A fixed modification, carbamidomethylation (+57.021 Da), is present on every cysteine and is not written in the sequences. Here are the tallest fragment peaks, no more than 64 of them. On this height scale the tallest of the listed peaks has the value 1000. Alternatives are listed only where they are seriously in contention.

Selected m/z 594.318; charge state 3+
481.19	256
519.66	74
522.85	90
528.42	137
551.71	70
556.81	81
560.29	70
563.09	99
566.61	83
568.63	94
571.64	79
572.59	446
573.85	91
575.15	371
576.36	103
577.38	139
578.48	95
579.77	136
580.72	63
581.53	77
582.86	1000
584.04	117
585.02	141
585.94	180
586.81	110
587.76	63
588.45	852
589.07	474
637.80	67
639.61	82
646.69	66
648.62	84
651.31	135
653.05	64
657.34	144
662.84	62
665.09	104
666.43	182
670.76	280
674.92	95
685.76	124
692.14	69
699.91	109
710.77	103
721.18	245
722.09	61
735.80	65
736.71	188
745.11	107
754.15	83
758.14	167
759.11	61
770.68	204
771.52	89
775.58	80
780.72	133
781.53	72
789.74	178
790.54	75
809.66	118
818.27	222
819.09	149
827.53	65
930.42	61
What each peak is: 575.15 [y7], 721.18 [y16++], 568.63 [b11++], 639.61 [b13++], 674.92 [b14++], 754.15 [b16++], 789.74 [b17++], 588.45 [p-H2O+++]
Proposed peptide: QPDRRPAASGVAAAASAGK, high
Mods: none
Matched intensity: 20%
Backbone bonds with an ion: 7 of 18
Protein: Uncharacterized protein (CHLRE_06g268450v5, A0A2K3DN52)
Location: 116-134
Precursor neutral mass: 1779.932 Da
Residues whose order the peaks leave open: Q1-D3, R4-V11, A15-S16, G18-K19

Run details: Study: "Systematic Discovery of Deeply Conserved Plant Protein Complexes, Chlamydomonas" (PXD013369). The analysed material came from Chlamydomonas reinhardtii. Sample conditions: run type: fraction series; strain: UTEX 2337 (cell wall-less); material: whole cells; extract: nuclear extract (CelLytic PN kit); method: size exclusion fractionation (BioSep-SEC-s4000), Orbitrap Fusion; fraction: 27. Enzymatic digestion was performed using trypsin. Fragment tolerance: 0.5 m/z.